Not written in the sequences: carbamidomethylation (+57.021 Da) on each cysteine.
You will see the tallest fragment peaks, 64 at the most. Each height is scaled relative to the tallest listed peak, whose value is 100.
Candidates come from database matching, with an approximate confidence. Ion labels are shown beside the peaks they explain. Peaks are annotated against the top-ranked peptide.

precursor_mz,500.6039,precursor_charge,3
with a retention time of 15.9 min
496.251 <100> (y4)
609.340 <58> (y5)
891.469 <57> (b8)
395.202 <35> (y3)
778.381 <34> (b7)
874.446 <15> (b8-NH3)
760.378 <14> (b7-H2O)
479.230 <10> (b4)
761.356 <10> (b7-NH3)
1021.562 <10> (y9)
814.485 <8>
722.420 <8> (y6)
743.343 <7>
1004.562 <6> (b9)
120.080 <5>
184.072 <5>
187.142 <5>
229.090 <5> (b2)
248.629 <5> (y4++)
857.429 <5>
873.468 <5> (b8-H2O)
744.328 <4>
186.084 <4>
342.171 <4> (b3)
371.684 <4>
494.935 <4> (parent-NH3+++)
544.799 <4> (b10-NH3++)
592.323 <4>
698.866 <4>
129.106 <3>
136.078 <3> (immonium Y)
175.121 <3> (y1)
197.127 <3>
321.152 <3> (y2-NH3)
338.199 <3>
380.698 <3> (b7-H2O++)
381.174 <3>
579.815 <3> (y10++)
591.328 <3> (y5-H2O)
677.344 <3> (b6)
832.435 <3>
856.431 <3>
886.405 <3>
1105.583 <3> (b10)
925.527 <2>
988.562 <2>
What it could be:
1. NNIHPTTIITGYR | 99%
Mods: none; Chemical formula: C66H106N20O20; Calculated mass: 1498.7892 Da; Precursor error: +0.4 ppm; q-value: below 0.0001; Neutral mass: 1498.790 Da; Order not shown by the fragments: P5-T6, G11-Y12

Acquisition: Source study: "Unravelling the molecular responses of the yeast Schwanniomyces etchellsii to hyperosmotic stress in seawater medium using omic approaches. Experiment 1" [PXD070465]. Proteolysis: trypsin. Data acquired on TripleTOF 6600+.